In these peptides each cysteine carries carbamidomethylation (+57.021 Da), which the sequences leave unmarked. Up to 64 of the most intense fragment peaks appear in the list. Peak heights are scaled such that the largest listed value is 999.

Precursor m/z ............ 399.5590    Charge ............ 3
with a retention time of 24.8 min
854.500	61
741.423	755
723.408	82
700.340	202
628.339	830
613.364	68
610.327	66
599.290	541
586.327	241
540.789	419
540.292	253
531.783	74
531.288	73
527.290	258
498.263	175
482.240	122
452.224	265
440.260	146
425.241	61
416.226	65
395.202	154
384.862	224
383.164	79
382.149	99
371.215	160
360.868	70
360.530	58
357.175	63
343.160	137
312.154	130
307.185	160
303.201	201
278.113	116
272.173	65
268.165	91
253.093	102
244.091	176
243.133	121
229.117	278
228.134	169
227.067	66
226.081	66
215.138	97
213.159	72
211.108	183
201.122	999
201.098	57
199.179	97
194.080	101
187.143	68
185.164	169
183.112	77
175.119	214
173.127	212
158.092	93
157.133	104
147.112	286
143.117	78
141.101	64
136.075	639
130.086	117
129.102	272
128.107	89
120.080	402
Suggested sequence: VQDILTSHGVK
Confidence: secure, 99%
Alternatives: none in contention
Chemical formula: C52H89N15O17 | Error: -0.8 ppm | Cleavages seen: 8 of 10 | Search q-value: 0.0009 | Observed mass: 1195.655 Da | Residues the ladder does not order: V1-Q2, G9-V10
Marked peaks:
y1: 147.112
y3: 303.201
y4: 440.260
y5: 527.290
y6: 628.339
y7: 741.423
y7++: 371.215
y8: 854.500
b2: 228.134
b3: 343.160
y1-H2O: 129.102
y1-NH3: 130.086
y6-H2O: 610.327
y7-H2O: 723.408
y10-H2O++: 540.292
y10-NH3++: 540.789
b2-NH3: 211.108
int QDI: 357.175
int TSHG: 383.164

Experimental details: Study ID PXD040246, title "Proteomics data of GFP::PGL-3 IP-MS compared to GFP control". The sample comes from Caenorhabditis elegans. Conditions of this sample: material: embryos; treatment: heat stress (26 °C); extract: GFP-Trap immunoprecipitation. The proteins were cleaved with trypsin. Fragmentation by HCD; spectra measured on Orbitrap Exploris 480.